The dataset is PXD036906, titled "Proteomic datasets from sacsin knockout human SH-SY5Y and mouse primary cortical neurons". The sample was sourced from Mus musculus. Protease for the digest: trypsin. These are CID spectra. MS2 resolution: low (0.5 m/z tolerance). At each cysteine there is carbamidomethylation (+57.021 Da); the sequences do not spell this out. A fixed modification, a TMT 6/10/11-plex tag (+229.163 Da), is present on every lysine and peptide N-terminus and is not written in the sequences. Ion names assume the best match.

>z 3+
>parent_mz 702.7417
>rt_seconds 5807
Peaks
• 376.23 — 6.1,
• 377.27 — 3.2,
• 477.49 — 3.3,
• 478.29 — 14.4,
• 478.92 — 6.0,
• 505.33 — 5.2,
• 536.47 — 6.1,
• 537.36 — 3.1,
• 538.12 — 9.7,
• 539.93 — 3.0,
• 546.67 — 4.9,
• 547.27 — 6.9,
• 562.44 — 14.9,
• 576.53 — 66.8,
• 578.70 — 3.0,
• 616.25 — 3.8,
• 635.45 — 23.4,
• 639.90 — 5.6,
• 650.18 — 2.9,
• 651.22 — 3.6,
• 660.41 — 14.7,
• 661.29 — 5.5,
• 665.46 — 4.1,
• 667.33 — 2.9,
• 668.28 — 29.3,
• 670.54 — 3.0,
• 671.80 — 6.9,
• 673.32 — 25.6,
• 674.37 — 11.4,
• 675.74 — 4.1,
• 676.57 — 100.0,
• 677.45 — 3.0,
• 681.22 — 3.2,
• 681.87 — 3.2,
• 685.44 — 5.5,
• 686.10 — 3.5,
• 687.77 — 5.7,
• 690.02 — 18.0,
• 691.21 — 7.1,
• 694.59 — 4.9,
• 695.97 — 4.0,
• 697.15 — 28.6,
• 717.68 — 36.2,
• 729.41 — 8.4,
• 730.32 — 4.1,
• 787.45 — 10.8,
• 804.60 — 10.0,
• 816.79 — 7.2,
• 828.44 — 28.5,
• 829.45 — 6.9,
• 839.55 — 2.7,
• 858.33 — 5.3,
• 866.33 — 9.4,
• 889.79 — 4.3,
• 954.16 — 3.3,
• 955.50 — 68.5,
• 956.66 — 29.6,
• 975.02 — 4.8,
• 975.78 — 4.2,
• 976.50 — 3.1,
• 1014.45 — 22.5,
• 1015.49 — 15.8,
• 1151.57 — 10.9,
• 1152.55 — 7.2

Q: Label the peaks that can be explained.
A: y(7) = 955.50 | b(8)(2+) = 576.53 | b(11)(2+) = 717.68 | y(7)+i = 956.66 | b(6) = 828.44 | y(4) = 673.32 | b(7) = 1014.45 | b(7)+i = 1015.49 | b(10)(2+) = 660.41 | y(7)(2+) = 478.29 | y(4)+i = 674.37 | b(8) = 1151.57 | y(5) = 787.45 | b(14)(2+) = 866.33 | b(5) = 729.41 | b(8)+i = 1152.55 | b(6)+i = 829.45 | y(1) = 376.23 | y(9)(2+) = 639.90 | y(6) = 858.33 | y(2) = 505.33 | b(5)+i = 730.32

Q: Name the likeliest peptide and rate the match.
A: VSSLIVWHPANPAEK [very strong]

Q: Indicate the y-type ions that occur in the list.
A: y1, y2, y4, y5, y6, y7 and y9.

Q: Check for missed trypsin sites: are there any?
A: No site was missed.